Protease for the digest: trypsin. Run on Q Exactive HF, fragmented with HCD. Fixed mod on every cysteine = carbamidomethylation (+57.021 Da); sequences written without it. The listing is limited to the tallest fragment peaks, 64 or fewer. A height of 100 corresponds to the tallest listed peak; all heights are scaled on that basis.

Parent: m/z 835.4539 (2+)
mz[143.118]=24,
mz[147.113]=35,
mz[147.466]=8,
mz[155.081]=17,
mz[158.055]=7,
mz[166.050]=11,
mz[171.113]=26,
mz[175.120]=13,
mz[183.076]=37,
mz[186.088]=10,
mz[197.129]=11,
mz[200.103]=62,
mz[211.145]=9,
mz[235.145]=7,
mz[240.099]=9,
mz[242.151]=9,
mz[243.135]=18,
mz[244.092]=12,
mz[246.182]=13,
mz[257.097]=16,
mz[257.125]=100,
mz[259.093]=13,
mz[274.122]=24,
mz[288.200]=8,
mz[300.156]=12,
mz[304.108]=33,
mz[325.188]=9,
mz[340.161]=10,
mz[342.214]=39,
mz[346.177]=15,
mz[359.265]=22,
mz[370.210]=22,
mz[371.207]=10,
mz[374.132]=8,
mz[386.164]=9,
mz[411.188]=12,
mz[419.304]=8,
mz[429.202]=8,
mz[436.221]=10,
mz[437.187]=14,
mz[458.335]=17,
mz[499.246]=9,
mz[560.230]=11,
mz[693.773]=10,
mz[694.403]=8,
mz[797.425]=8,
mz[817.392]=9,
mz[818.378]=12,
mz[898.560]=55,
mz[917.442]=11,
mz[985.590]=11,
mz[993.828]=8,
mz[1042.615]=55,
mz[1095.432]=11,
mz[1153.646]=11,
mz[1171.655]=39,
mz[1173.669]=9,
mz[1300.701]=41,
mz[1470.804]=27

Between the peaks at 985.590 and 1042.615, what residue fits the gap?
A difference of 57.025 is observed; it matches glycine (G), residue mass 57.021.

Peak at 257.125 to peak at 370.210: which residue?
The gap is 113.085, which matches leucine or isoleucine (L/I), residue mass 113.084.

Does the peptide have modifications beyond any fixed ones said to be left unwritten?
No modifications to list.

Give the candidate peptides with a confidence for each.
* AQGLEEGSPETLVLVK (99%)

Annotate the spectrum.
143.118 [internal-GL-CO] | 147.113 [y1] | 171.113 [internal-GL] | 183.076 [b2-NH3] | 186.088 [internal-QG] | 200.103 [b2] | 240.099 [b3-NH3] | 243.135 [internal-LE] | 246.182 [y2] | 257.125 [b3] | 259.093 [internal-EE] | 300.156 [internal-GLE] | 342.214 [a4] | 359.265 [y3] | 370.210 [b4] | 458.335 [y4] | 499.246 [b5] | 898.560 [y8] | 985.590 [y9] | 1042.615 [y10] | 1153.646 [y11-H2O] | 1171.655 [y11] | 1300.701 [y12] | 1470.804 [y14]

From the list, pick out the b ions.
b2, b3, b4 and b5.